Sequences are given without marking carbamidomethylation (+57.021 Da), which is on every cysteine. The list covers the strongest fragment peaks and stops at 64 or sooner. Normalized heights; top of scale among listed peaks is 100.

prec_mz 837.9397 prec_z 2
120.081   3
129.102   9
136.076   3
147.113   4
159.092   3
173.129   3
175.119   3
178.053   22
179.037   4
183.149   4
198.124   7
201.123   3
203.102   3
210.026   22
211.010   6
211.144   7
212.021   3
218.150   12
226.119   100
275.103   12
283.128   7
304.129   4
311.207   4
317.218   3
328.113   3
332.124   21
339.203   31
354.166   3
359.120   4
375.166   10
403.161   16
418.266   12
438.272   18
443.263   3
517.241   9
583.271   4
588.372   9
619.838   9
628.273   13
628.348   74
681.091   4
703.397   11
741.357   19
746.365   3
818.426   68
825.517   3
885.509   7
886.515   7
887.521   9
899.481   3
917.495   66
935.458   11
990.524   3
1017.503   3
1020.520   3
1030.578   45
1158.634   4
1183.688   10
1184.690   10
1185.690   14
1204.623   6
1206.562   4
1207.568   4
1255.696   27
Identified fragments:
y1	147.11
y2	218.15
y3	317.22
y4	418.27
y6	588.37
y7	703.40
y8	818.43
y9	917.50
y10	1030.58
y11	1158.63
y12	1255.70
y12²⁺	628.35
b5	517.24
y1-H2O	129.10
y2-NH3	201.12
y9-H2O	899.48
y12-NH3²⁺	619.84
b2-NH3	275.10
b3-NH3	332.12
b4-NH3	403.16
b6-NH3	628.27
b7-NH3	741.36
internal PQ-CO	198.12
internal PQ	226.12
internal PQI	339.20
internal PQIV	438.27
imm Y	136.08
Leading candidate: QYGAPQIVN[Deamidated]DGITVAK [near certain, 99%]
Elemental formula: C74H119N19O25
Calculated monoisotopic mass: 1673.8625 Da
Error: +1.4 ppm
Matched intensity: 73%
Protein: Chaperonin GroEL 2 (groEL2, P22034)
Species: Synechocystis sp.
Neutral mass: 1673.865 Da

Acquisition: In terms of species, the sample is from Synechocystis sp. PCC 6803 substr. GT-I. The sample: strain: PCC 6803 substrain GT-I; material: cells; medium: BG-11; setting: turbidostat photobioreactor, artificial day-night light regime, 7% CO2. Protein cleavage by trypsin. Tandem mass spectra were obtained on Q Exactive HF by means of HCD fragmentation.